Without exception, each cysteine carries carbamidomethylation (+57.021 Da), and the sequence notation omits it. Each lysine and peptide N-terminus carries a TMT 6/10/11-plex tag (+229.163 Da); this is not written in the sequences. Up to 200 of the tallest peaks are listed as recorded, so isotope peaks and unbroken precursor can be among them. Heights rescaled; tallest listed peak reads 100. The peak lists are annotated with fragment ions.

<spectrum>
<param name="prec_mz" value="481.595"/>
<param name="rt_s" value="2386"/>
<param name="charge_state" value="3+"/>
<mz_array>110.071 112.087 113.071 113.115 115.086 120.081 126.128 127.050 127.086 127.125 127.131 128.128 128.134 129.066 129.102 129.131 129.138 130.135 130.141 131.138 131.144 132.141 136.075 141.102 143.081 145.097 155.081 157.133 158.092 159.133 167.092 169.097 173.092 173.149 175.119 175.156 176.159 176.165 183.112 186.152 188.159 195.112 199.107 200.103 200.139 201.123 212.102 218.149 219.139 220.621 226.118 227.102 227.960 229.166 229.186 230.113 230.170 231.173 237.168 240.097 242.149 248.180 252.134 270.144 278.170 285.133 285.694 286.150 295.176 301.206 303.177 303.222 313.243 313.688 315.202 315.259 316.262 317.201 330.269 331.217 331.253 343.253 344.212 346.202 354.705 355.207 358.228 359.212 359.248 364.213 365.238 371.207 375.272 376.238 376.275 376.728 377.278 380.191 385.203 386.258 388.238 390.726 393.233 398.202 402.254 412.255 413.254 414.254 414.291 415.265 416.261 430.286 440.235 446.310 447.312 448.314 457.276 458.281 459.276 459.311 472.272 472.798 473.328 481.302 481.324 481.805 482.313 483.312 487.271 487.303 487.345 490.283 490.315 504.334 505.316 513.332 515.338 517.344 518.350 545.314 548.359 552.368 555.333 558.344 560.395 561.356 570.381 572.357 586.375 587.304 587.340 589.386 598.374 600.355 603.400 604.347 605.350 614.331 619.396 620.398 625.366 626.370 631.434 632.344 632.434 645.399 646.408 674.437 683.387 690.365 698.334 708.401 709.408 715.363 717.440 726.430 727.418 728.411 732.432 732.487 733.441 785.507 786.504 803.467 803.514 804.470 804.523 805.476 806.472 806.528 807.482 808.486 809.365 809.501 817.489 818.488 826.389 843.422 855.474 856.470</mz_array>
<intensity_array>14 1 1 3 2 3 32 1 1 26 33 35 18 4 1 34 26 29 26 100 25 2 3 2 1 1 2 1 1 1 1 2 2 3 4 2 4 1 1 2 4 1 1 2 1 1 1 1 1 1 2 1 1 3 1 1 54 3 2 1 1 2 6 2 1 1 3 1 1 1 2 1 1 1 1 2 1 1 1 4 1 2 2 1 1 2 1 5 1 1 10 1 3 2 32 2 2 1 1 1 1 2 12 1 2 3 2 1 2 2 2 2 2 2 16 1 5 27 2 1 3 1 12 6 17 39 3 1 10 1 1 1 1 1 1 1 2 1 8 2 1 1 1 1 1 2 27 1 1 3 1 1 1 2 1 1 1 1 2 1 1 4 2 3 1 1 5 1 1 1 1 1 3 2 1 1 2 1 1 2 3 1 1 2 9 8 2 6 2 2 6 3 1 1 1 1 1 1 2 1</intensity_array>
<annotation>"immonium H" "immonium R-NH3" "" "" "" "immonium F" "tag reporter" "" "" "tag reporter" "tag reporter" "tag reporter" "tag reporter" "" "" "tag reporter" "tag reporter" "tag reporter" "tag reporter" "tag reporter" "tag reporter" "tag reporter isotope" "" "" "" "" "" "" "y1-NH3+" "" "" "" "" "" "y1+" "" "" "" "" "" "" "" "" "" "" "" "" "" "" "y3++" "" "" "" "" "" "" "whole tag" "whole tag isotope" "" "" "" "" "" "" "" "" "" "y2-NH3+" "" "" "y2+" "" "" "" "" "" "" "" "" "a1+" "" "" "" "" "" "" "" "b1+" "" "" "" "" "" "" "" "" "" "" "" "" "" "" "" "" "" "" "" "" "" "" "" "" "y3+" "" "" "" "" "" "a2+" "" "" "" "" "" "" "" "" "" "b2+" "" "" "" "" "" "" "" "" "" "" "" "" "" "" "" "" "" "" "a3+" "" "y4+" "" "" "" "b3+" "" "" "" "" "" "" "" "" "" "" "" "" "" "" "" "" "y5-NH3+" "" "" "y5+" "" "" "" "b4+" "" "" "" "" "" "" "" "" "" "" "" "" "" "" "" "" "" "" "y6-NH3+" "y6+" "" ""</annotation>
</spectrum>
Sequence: EQLQQFHQR
Confidence: 0.90
Alternatives: n/a
Monoisotopic mass: 1441.7629 Da; Explained intensity: 52%; Backbone bonds with an ion: 8 of 8; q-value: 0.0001; Protein match: Vitelline membrane protein Vm32E (Vm32E, Q9VKI3); Position in protein: 86-94; Measured neutral mass: 1441.763 Da

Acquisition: The sample was obtained from Drosophila melanogaster. Digested with trypsin. Peptides were fragmented with HCD and the spectra were recorded on Orbitrap Fusion.